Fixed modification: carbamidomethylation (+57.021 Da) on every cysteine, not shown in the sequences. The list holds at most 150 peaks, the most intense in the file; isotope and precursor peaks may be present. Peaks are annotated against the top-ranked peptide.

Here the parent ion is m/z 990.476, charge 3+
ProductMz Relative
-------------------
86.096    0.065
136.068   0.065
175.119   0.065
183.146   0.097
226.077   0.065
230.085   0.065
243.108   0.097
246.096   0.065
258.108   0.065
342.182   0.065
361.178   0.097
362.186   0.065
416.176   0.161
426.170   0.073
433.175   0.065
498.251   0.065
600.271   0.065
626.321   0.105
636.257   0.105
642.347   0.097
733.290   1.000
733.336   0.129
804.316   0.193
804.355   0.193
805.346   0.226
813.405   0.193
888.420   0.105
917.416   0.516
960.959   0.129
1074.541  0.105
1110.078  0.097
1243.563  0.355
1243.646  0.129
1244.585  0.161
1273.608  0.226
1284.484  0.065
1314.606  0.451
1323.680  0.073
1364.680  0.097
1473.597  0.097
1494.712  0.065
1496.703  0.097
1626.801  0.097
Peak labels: y1 +R (175.119), y3 +GE (361.178), y6 +PCD (733.290), y7 +A (804.316), y8 +L (917.416), y11 +DQL (1273.608), b2 +NQ (243.108), b10 (1243.563), b11 +A (1314.606), b14²⁺ +PIT (813.405), b19-H2O²⁺ (1074.541), b20-H2O²⁺ (1110.078), internal-EQ (258.108), internal-TADQ (416.176), internal-PITAD (498.251), immonium L/I (86.096)
Top candidate: NQLEVMREQDAPITADQLLAPCDGER (90%)
Molecular formula: C122H201N37O45S2
Calculated mass: 2968.4019 Da
Intensity explained: 59%
Observed mass: 2968.406 Da
Order not shown by the fragments: N1-Q2, L3-D10, P12-T14, D16-L18, P21-D23, G24-E25

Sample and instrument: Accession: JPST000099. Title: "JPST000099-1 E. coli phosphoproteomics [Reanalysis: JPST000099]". Species: Escherichia coli. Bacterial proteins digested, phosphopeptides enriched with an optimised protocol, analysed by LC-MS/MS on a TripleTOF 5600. Recorded for this sample: extract: phosphopeptide enrichment. Digested with trypsin. Data acquired on TripleTOF 5600.